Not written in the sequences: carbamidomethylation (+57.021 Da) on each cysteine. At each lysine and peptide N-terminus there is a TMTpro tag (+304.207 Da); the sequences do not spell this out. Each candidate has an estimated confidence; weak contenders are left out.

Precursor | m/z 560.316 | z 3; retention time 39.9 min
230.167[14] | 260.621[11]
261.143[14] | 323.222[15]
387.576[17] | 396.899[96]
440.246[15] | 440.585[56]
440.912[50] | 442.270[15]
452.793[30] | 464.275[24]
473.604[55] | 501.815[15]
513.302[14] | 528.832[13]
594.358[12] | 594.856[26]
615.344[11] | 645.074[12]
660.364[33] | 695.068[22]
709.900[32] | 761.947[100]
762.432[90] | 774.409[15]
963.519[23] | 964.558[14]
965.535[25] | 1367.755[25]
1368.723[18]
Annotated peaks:
y2	261.143
b1	442.270
b3(2+)	501.815
b5(2+)	594.856
b6(2+)	660.364
b7(2+)	709.900
Candidate: HQKGEMVLE
Match probability: 90%
Lower-ranked matches: n/a
Formula: C61[13C]14H125N15[15N]4O21S; Calculated monoisotopic mass: 1677.9369 Da; Explained intensity: 15%; Backbone bonds with an ion: 5 of 8; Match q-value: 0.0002; From protein: Sphingolipid delta(4)-desaturase DES1 (DEGS1, O15121); Location: 315-323; Measured neutral mass: 1677.926 Da; Order not fixed by the main ion series: Q2-K3, G4-E5, L8-E9

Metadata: The study's record names Homo sapiens and Bos taurus. Conditions of this sample: strain: Expi293; material: cell line tryptic peptides; treatment: Tris quench. The proteins underwent trypsin digestion. The instrument was Orbitrap Ascend, and the fragmentation method was HCD.